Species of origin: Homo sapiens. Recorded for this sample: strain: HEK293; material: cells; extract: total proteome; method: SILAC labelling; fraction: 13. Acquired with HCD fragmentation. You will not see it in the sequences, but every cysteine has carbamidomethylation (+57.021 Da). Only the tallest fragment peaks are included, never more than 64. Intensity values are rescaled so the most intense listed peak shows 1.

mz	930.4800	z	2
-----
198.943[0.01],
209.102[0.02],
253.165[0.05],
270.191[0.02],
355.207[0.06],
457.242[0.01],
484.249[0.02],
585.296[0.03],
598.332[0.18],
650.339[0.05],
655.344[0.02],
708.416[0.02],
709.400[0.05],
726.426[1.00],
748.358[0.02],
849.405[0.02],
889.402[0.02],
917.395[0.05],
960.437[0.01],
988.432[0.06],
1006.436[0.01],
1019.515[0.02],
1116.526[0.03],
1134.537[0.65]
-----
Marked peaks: 355.207 (y3 +HAK), 484.249 (y4 +E), 585.296 (y5 +T), 748.358 (y6 +Y), 849.405 (y7 +T), 1019.515 (y9 +AV), 1134.537 (y10 +D), 1116.526 (y10-18)
Plausible peptides:
1) LENVIRDAVTYTEHAK as its M+1 isotope (75%)
2) LEN[+0.9840]VIRDAVTYTEHAK (10%)
A deamidated peptide is hard to tell from a heavier isotope of the unmodified one.
Taxon: Homo sapiens